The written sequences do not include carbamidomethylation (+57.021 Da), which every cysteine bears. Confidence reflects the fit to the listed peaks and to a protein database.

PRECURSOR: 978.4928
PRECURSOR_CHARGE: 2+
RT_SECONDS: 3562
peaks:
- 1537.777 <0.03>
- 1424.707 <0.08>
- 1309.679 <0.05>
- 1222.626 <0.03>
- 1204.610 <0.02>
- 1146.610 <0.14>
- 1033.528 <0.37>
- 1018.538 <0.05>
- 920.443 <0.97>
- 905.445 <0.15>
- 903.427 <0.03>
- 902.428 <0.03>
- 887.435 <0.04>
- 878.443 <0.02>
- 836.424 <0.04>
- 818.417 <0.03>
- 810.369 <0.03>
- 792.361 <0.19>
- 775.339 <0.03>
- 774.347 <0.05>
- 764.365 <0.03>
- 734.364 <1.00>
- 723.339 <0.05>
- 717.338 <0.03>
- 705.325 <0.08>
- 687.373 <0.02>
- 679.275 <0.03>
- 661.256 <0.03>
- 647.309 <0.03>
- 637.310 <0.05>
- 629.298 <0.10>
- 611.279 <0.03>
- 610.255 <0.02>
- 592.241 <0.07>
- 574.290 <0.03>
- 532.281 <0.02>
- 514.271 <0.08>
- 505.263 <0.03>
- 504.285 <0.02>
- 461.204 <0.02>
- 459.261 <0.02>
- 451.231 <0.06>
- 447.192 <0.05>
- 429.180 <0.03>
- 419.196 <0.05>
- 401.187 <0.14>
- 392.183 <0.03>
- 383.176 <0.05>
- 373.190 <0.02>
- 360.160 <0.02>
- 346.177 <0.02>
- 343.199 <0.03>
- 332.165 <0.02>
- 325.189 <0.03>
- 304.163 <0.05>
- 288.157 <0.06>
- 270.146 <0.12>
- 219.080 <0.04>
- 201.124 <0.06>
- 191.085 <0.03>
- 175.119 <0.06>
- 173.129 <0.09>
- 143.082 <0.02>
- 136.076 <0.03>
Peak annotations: y1 = 175.12 | y2 = 304.16 | y3 = 451.23 | y4 = 637.31 | y5 = 734.36 | y6 = 920.44 | y7 = 1033.53 | y8 = 1146.61 | y9 = 1309.68 | y10 = 1424.71 | y11 = 1537.78 | y13²⁺ = 878.44 | b2 = 201.12 | b3 = 288.16 | b4 = 419.20 | b5 = 532.28 | b6 = 647.31 | b7 = 810.37 | b10 = 1222.63 | y5-NH3 = 717.34 | y6-H2O = 902.43 | y6-NH3 = 903.43 | b3-H2O = 270.15 | b4-H2O = 401.19 | b5-H2O = 514.27 | b6-H2O = 629.30 | b7-H2O = 792.36 | b8-H2O = 905.45 | b9-H2O = 1018.54 | b10-H2O = 1204.61 | a2 = 173.13 | a5 = 504.29 | int(SM-CO) = 191.09 | int(SM) = 219.08 | int(ISM) = 332.17 | int(MID) = 360.16 | int(IDY) = 392.18 | int(SMID) = 447.19 | int(IDYL) = 505.26 | Imm-Y = 136.08
Best candidate: SISMIDYLIWPWFER (firm, 99%)
Chemical formula: C95H134N20O23S | Precursor mass error: +3.0 ppm | Share of listed intensity explained: 85% | Cleavages seen: 13 of 14 | From protein: Glutathione S-transferase omega-1 (GSTO1, P78417) | Species: Homo sapiens | Neutral mass: 1954.971 Da

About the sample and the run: The sample is from Homo sapiens. Fragmentation type: HCD.